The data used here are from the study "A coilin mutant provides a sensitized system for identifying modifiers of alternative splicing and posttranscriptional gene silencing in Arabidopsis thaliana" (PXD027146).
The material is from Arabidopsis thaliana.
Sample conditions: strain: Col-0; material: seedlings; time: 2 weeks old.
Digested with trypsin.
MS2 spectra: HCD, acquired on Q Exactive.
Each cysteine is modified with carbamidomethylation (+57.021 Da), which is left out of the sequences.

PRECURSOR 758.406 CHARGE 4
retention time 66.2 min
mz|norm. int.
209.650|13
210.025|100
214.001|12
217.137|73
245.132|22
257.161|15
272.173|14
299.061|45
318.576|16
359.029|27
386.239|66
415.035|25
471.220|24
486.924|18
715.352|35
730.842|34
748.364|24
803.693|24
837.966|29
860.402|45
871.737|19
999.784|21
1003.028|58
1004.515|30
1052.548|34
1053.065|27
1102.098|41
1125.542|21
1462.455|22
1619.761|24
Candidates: {"MLLDAGGGIVVTNDGNAILRELDVAHPAAK": "60%"}
Ions assigned: 217.137 (a2) | 245.132 (b2) | 386.239 (y4) | 715.352 (b8) | 837.966 (y16^2) | 1003.028 (y19^2) | 1052.548 (y20^2) | 1102.098 (y21^2)